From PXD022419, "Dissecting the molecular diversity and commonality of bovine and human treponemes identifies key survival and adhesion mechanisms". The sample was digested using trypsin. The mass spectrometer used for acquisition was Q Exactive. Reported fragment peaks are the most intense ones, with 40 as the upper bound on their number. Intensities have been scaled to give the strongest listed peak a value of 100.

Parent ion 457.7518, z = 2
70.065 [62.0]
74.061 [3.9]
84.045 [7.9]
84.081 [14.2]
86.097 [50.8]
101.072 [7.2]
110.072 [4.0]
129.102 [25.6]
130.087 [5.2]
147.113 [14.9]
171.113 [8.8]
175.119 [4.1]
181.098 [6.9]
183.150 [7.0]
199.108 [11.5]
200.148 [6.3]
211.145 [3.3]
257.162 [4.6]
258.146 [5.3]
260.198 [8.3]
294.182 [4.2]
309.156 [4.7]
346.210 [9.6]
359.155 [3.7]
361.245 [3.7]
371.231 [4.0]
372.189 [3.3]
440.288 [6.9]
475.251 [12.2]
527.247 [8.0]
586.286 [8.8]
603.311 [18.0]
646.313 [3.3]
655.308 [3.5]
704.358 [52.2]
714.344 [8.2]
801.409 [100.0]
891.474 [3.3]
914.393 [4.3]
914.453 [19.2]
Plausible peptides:
* LPTQEAQK (confidence 99%)
Chemical formula: C39H67N11O14
Calculated monoisotopic mass: 913.4869 Da
Explained intensity: 85%
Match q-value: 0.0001
Measured neutral mass: 913.489 Da
Fragment assignments: y1 at 147.113 | y3 at 346.210 | y4 at 475.251 | y5 at 603.311 | y6 at 704.358 | y7 at 801.409 | b2 at 211.145 | y1-H2O at 129.102 | y1-NH3 at 130.087 | y2-H2O at 257.162 | y2-NH3 at 258.146 | y5-NH3 at 586.286 | b3-H2O at 294.182 | a2 at 183.150 | int(PT-CO) at 171.113 | int(PT-H2O) at 181.098 | int(PT) at 199.108 | int(TQE) at 359.155 | int(PTQEA) at 527.247 | int(PTQEAQ) at 655.308 | immonium P at 70.065 | immonium T at 74.061 | immonium E-H2O at 84.045 | immonium K-NH3 at 84.081 | immonium L/I at 86.097 | immonium Q at 101.072